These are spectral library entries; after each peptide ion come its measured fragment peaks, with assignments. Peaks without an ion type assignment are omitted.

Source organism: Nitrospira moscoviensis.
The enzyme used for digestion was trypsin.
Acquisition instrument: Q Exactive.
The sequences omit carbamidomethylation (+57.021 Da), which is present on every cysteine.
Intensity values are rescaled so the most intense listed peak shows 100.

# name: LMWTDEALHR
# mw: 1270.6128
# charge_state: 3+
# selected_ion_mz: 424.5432
Product m/z         int         Ion
    102.055         8.9  E immonium
    104.053        24.9  M immonium
    110.071        48.1  H immonium
    112.087         7.0 R-17 immonium
    158.093         6.8      y_1-17
    159.091       100.0  W immonium
    175.118        53.6         y_1
    217.136        59.5         a_2
    245.131         7.5         b_2
    295.151         5.5      y_2-17
    304.168         9.6  y_5-18(2+)
    312.176        27.6         y_2
    316.111         4.9     int DEA
    417.160         4.7    int TDEA
    496.300        28.4         y_4
    505.736        14.2  y_8-17(2+)
    607.326         4.8      y_5-18
    608.316         3.8      y_5-17
    625.339        30.7         y_5
    723.339         4.7      y_6-17
    740.366        40.0         y_6
    841.412        48.5         y_7
Assignment confidence: high

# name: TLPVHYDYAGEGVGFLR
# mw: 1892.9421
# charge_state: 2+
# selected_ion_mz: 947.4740
Product m/z         int         Ion
    175.118        56.6         y_1
    187.143        50.4         a_2
    197.127        21.8      b_2-18
    215.138        27.2         b_2
    237.135        19.0      int VH
    273.133        34.4   int HY-28
    301.128        45.1      int HY
    312.188        14.0         b_3
    334.185        43.2     int PVH
    548.315        13.9         b_5
    648.383        38.1         y_6
    742.354        59.0    y_13(2+)
    834.447        30.8         y_8
    840.410        45.9    y_15(2+)
    905.476        23.0         y_9
   1068.530        61.6        y_10
   1183.562        58.3        y_11
   1346.630       100.0        y_12
   1483.679        34.7        y_13
   1679.813        16.1        y_15
Assignment confidence: high

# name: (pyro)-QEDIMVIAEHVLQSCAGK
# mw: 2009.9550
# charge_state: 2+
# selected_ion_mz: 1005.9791
Product m/z         int         Ion
    147.112        14.8         y_1
    187.108         3.9      y_2-17
    204.133        12.6         y_2
    213.158         5.6      int VI
    231.115         7.7      int MV
    241.082         3.5         b_2
    242.149         3.9      int LQ
    275.170         9.2         y_3
    289.094         4.2     int CAG
    356.107         9.6         b_3
    441.196        57.3         a_4
    469.190       100.0         b_4
    491.244         5.7  y_9-18(2+)
    522.231        12.9         y_5
    600.229        36.9         b_5
    632.280         4.0      y_6-18
    633.267         5.6      y_6-17
    650.295         9.5         y_6
    656.830         6.8    y_12(2+)
    699.300        14.1         b_6
    706.371         4.3    y_13(2+)
    763.372        23.1         y_7
    812.396         4.5         b_7
    862.442        12.5         y_8
    999.505        13.1         y_9
   1128.536         4.9        y_10
   1199.582        26.1        y_11
   1312.669        20.9        y_12
   1411.720         9.9        y_13
Assignment confidence: high

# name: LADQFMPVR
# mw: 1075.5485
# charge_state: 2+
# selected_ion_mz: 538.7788
Product m/z         int         Ion
     84.045         4.8 Q-17 immonium
     86.097       100.0 L/I immonium
     88.039         2.7  D immonium
    101.071         7.6  Q immonium
    104.053         5.8  M immonium
    112.087         2.9 R-17 immonium
    120.081        12.1  F immonium
    157.133        30.3         a_2
    158.092         2.4      y_1-17
    169.133         2.3   int PV-28
    175.118        23.5         y_1
    185.127        21.6         b_2
    187.071         2.2      int AD
    197.128         3.4      int PV
    244.091        10.3      int DQ
    276.132         2.5      int QF
    300.155         2.6         b_3
    315.129         4.4     int ADQ
    354.213        10.1      y_3-17
    371.239        24.0         y_3
    391.159         3.6     int DQF
    502.277        16.9         y_4
    649.346        19.2         y_5
    760.379         8.4      y_6-17
    777.402        23.3         y_6
    892.429        16.7         y_7
    963.464         8.5         y_8
Assignment confidence: high